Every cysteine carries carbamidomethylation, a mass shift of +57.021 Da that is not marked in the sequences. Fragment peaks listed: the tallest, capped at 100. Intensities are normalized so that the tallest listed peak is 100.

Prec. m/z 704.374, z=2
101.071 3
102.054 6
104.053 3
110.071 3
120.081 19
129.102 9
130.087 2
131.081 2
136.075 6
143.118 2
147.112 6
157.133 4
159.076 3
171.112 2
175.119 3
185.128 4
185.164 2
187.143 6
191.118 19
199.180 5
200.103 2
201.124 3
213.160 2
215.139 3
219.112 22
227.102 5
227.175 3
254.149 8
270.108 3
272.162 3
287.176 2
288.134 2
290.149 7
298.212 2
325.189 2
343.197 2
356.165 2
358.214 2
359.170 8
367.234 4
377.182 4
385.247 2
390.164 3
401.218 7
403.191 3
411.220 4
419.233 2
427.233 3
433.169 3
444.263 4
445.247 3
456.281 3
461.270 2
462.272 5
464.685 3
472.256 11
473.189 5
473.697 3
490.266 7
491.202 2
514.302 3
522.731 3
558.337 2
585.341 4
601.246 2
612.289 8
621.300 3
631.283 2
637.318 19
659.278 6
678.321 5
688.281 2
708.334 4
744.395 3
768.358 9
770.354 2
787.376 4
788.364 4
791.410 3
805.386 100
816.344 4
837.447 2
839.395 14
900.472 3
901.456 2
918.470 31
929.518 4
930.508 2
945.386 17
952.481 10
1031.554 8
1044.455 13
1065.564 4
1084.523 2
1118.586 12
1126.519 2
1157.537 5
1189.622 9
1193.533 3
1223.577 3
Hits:
#1 AFASLLPSCSNLK: 0.90
PTMs: only the fixed ones
Formula: C62H102N16O19S
Share of listed intensity explained: 54%
Cleavages seen: 9 of 12
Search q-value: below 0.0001
Stretches of unproven order: A1-F2, S10-L12
Labelled peaks:
ion	m/z
Imm-F	120.081
y1-18	129.102
y1-17	130.087
internal-AS-28	131.081
y1	147.112
internal-AS	159.076
a2	191.118
internal-LL-28	199.180
internal-SL	201.124
b2	219.112
internal-LL	227.175
internal-ASL-18	254.149
internal-ASL	272.162
b3	290.149
b4-18	359.170
b4	377.182
y4	461.270
a5	462.272
b5-18	472.256
b5	490.266
b6-18	585.341
y5	621.300
internal-PSCSNL	659.278
y6	708.334
y7-18	787.376
y7-17	788.364
y7	805.386
y8	918.470
y9	1031.554
y10	1118.586
y11	1189.622
Another precursor seems to contribute: FAHMNSQEVIIAMPEYTK [z=3] - y3 411.220, y5 637.318, y6 768.358, b7 816.344, y7 839.395, b8 945.386, y8 952.481, b9 1044.455, y9 1065.564, b10 1157.537

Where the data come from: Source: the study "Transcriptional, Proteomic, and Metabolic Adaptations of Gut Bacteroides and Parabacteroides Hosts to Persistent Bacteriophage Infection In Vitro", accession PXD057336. The protease used was trypsin. MS2 spectra: HCD, acquired on Orbitrap Exploris 480.